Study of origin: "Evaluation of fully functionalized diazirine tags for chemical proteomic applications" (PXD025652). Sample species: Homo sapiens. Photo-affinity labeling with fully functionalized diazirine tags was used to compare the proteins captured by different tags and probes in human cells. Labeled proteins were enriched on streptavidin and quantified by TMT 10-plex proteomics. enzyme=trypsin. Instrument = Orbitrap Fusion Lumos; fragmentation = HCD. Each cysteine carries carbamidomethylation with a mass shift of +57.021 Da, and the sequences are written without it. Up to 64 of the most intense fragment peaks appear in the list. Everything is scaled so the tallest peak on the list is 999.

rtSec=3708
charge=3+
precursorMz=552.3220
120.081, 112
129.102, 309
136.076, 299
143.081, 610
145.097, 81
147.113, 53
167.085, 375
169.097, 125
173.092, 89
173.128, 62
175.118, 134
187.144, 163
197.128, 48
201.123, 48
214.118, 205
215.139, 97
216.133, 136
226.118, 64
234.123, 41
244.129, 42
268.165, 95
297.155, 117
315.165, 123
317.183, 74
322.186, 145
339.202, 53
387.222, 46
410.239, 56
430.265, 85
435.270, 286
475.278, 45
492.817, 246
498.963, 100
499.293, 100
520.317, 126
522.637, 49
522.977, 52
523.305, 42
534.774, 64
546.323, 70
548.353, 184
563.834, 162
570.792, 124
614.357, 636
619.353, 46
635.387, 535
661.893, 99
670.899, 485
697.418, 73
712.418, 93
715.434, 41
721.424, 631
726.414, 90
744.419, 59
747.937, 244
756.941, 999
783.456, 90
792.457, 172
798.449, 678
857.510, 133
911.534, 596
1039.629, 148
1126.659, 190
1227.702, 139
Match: AAATLTSKLYSLLFR
P(correct): 0.99
PTMs: none; Molecular formula: C77H127N19O21; Precursor mass error: -0.7 ppm; Bonds covered: 14 of 14; Protein match: Cytochrome b-c1 complex subunit 9 (UQCR10, Q9UDW1); Residues: 2-16; Protein's organism: Homo sapiens; Residues whose order the peaks leave open: none
Fragment annotation:
120.081  immonium F
136.076  immonium Y
143.081  b2
145.097  internal-AT-CO
173.092  internal-AT
173.128  internal-SL-CO
175.118  y1
187.144  internal-TL-CO
197.128  internal-TL-H2O
201.123  internal-SL
214.118  b3
215.139  internal-TL
216.133  internal-SK
226.118  internal-AAT-H2O
244.129  internal-AAT
297.155  b4-H2O
315.165  b4
317.183  internal-TSK
322.186  y2
387.222  internal-ATLT
410.239  b5-H2O
430.265  internal-LTSK
435.270  y3
520.317  y8++
546.323  p-H2O+++
548.353  y4
563.834  y9++
614.357  y10++
635.387  y5
661.893  y11-H2O++
670.899  y11++
712.418  y12-H2O++
721.424  y12++
726.414  b8-H2O
744.419  b8
747.937  y13-H2O++
756.941  y13++
783.456  y14-H2O++
792.457  y14++
798.449  y6
857.510  b9
911.534  y7
1039.629  y8
1126.659  y9
1227.702  y10